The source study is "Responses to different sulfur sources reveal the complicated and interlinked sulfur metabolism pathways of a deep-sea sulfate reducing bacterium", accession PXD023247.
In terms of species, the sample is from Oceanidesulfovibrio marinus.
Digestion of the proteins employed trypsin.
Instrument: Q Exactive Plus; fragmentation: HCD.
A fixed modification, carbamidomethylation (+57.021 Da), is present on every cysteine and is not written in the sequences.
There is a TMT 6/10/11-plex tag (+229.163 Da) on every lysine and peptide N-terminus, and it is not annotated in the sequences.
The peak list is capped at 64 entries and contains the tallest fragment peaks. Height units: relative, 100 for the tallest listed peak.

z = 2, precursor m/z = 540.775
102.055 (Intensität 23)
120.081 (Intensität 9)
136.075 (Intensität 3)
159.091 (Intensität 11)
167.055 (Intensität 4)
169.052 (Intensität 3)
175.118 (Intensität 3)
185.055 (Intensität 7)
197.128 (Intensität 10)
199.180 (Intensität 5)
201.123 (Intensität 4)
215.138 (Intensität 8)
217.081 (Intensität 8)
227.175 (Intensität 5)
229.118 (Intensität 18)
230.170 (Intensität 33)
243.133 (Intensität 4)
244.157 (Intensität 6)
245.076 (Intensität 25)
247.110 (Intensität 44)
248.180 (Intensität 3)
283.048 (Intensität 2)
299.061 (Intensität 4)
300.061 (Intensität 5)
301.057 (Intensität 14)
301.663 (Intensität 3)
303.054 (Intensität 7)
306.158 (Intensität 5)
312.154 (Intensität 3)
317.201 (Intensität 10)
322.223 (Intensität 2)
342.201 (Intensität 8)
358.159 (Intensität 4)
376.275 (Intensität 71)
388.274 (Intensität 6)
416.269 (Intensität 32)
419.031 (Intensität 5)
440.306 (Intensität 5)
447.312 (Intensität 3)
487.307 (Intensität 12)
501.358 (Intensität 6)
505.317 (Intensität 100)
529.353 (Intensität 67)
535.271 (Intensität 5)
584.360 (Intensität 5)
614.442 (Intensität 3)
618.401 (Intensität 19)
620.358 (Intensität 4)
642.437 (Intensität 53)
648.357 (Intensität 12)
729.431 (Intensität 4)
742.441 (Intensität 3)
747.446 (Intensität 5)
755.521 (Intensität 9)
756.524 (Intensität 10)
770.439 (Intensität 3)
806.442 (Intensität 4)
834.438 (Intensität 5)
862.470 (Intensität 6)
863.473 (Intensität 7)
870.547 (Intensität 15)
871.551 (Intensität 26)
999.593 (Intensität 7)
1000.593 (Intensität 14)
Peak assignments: -
Candidate peptides: not identified
Neutral mass: 1079.535 Da